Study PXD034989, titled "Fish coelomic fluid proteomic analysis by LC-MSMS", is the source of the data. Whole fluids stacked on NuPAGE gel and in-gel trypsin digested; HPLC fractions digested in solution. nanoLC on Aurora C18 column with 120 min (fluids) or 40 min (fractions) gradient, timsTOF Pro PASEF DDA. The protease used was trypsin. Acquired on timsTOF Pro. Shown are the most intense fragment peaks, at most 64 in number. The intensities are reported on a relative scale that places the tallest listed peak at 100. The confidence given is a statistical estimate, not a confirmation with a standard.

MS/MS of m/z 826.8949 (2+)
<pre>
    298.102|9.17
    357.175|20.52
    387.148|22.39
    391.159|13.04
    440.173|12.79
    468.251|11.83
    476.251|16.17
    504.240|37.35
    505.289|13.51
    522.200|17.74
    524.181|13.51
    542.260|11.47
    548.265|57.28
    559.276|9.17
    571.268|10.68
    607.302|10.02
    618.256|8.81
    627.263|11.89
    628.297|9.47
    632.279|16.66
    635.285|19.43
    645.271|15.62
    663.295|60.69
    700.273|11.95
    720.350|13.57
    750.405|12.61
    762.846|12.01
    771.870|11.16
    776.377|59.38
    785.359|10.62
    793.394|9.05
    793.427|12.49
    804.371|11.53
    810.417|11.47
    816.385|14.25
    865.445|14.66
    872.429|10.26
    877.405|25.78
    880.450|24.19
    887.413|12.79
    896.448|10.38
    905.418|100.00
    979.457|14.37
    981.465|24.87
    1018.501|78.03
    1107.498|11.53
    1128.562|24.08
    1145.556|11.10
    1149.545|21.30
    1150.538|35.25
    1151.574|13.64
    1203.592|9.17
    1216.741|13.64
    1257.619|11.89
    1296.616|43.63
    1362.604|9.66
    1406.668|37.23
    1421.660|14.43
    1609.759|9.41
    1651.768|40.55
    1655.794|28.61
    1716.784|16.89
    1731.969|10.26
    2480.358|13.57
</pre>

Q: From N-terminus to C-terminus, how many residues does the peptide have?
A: The peptide is 14 residues long.

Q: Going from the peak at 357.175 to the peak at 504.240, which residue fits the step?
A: The gap amounts to 147.065; the matching residue is phenylalanine (F) at residue mass 147.068.

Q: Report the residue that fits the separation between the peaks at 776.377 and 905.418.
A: For a gap of 129.041, the match is glutamate (E), with residue mass 129.043.

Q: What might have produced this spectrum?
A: IDQFMLELDGTENK
Est. probability: 99%

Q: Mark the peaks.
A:
b3 357.175
int DQF 391.159
a4 476.251
b4 504.240
int DQFM 522.200
y5 548.265
b5-NH3 618.256
b5 635.285
y6 663.295
y7 776.377
b7 877.405
y8-H2O 887.413
y8 905.418
y9 1018.501
y10 1149.545
y11 1296.616
y12-H2O 1406.668

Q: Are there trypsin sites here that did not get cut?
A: None were missed.